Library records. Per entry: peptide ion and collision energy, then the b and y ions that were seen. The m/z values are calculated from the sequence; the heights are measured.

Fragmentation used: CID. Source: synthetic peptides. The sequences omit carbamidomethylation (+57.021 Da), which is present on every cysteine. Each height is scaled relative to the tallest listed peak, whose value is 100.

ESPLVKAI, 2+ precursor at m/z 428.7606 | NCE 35
• 132.102=2 <y1>
• 203.139=3 <y2>
• 217.082=5 <b2>
• 320.723=54 <y6++>
• 331.234=100 <y3>
• 363.213=3 <b7++>
• 364.239=2 <y7++>
• 526.287=2 <b5>
• 543.386=2 <y5>
• 640.439=16 <y6>
• 725.419=2 <b7>

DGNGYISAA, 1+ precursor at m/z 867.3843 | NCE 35
• 361.208=2 <y4>
• 507.183=5 <b5>
• 524.271=1 <y5>
• 581.293=2 <y6>
• 620.267=34 <b6>
• 695.336=3 <y7>
• 707.299=25 <b7>
• 752.357=7 <y8>
• 778.337=100 <b8>

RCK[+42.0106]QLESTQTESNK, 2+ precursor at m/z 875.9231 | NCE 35
• 317.139=2 <b2>
• 348.188=11 <y3>
• 472.735=3 <b7++>
• 477.230=4 <y4>
• 487.245=6 <b3>
• 512.233=3 <y9++>
• 568.775=1 <y10++>
• 578.278=17 <y5>
• 587.288=5 <b9++>
• 615.303=7 <b4>
• 632.804=3 <y11++>
• 637.812=2 <b10++>
• 702.333=1 <b11++>
• 717.857=3 <y12++>
• 728.387=15 <b5>
• 745.849=3 <b12++>
• 802.870=2 <b13++>
• 807.384=4 <y7>
• 857.430=100 <b6>
• 894.416=11 <y8>
• 944.462=10 <b7>
• 1023.459=5 <y9>
• 1045.510=14 <b8>
• 1136.543=4 <y10>
• 1173.568=21 <b9>
• 1274.616=8 <b10>
• 1403.658=44 <b11>
• 1434.707=3 <y12>
• 1490.690=8 <b12>
• 1604.733=2 <b13>

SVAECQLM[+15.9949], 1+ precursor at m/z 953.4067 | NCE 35
• 279.137=3 <y2>
• 387.187=4 <b4>
• 407.196=15 <y3>
• 547.218=8 <b5>
• 567.227=58 <y4>
• 675.277=37 <b6>
• 696.269=26 <y5>
• 767.306=96 <y6>
• 788.361=100 <b7>